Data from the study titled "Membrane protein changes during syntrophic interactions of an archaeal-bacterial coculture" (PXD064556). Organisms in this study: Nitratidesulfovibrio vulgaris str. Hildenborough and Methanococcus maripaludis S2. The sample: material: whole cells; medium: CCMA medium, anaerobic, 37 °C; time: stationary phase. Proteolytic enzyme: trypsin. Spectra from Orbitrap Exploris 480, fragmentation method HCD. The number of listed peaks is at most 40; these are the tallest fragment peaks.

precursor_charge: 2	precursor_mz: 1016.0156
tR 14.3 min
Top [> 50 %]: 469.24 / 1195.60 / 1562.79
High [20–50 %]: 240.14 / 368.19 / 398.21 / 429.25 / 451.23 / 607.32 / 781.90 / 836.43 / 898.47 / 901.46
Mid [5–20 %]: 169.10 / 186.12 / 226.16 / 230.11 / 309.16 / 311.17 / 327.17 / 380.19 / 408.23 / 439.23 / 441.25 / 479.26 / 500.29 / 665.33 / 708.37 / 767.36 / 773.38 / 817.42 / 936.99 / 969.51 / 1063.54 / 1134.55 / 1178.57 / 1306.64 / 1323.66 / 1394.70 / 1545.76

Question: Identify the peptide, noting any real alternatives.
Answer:
* SAAPAAPAAQPEAPATEAPKAN (confidence 99%)

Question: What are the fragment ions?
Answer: [(169.10, "int AP"), (226.16, "int PK"), (230.11, "b(3)"), (240.14, "int AAP"), (309.16, "b(4)-H2O"), (311.17, "int AAPA"), (327.17, "b(4)"), (368.19, "int PAAQ"), (380.19, "b(5)-H2O"), (398.21, "b(5)"), (408.23, "int PAAPA"), (429.25, "y(4)"), (441.25, "a(6)"), (451.23, "b(6)-H2O"), (469.24, "b(6)"), (479.26, "int PAAPAA"), (500.29, "y(5)"), (708.37, "b(9)"), (773.38, "y(16)-NH3++"), (781.90, "y(16)++"), (817.42, "y(17)++"), (836.43, "b(10)"), (898.47, "y(9)"), (901.46, "y(19)++"), (936.99, "y(20)++"), (969.51, "y(10)"), (1178.57, "y(12)-NH3"), (1195.60, "y(12)"), (1306.64, "y(13)-NH3"), (1323.66, "y(13)"), (1394.70, "y(14)"), (1545.76, "y(16)-NH3"), (1562.79, "y(16)")]

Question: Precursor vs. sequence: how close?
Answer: Theoretical m/z 1016.0107; mass error +4.8 ppm.

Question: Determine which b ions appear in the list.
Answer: b3, b4, b5, b6, b9 and b10.